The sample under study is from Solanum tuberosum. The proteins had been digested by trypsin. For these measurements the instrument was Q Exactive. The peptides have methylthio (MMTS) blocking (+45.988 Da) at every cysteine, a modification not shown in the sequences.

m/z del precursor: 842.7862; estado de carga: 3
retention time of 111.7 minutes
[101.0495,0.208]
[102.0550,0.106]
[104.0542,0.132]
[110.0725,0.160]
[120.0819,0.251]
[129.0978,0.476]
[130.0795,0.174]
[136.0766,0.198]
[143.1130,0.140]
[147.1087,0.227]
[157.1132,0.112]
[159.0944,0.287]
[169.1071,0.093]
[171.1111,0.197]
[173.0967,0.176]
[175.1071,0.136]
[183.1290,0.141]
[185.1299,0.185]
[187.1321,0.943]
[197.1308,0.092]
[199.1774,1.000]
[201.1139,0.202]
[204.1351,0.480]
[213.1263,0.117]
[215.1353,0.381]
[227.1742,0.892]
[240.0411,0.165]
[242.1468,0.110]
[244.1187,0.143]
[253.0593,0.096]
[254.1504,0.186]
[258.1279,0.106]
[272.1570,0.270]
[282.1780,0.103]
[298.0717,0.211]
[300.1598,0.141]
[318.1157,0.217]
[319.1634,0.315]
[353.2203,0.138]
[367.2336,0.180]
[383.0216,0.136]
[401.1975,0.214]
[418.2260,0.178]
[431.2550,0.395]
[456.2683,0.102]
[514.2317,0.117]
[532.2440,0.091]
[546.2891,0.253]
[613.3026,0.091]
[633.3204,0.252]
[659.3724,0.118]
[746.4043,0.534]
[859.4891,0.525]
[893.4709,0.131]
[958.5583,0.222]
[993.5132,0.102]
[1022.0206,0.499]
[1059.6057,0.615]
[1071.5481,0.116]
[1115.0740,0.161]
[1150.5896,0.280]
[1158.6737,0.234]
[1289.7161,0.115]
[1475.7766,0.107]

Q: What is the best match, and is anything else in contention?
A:
- ILASVGAEADDDRIQLLLSQVDGK (high)

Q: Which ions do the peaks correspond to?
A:
- imm. E, 102.0550
- a2+, 199.1774
- y2+, 204.1351
- b2+, 227.1742
- y3+, 319.1634
- b4-H2O+, 367.2336
- y4+, 418.2260
- y5+, 546.2891
- y6+, 633.3204
- y7+, 746.4043
- y8+, 859.4891
- y16++, 893.4709
- y18++, 993.5132
- y19++, 1022.0206
- y20++, 1071.5481
- y21++, 1115.0740
- y22++, 1150.5896

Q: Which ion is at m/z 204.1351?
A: The signal at m/z 204.1351 is annotated y2+: the last 2 residues (GK), charge 1+.

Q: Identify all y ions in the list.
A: y2, y3, y4, y5, y6, y7, y8, y16, y18, y19, y20, y21 and y22.

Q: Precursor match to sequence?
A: Theoretical m/z 842.7852; mass error +1.2 ppm.